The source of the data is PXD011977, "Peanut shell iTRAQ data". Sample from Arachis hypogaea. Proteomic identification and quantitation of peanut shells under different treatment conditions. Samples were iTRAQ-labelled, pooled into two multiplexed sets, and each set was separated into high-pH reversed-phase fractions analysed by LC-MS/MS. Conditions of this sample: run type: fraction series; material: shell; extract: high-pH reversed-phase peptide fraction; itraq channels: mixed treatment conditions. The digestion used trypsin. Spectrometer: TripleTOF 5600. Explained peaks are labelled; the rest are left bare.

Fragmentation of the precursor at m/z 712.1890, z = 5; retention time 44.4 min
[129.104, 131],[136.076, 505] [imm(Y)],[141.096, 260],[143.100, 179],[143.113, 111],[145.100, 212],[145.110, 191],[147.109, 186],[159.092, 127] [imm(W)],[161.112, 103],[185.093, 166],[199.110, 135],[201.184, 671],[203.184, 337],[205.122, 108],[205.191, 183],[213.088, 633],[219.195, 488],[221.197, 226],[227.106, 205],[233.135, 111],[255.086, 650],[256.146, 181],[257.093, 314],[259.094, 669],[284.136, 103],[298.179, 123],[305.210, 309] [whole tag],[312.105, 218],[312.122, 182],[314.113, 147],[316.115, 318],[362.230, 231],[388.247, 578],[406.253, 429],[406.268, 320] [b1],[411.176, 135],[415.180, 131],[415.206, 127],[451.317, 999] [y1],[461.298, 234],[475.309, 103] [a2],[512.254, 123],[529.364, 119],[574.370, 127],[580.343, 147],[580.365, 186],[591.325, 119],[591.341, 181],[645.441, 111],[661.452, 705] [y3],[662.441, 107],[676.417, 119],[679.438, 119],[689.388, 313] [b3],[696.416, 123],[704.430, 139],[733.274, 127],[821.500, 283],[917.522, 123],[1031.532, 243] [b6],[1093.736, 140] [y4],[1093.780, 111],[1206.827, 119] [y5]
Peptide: [+304.2054]-TPWIDNPEFEDDPDLYVLK[+304.2054]PIK[+304.2054], probability 0.90
Precursor mass error: -5.1 ppm
Cleavages seen: 7 of 21
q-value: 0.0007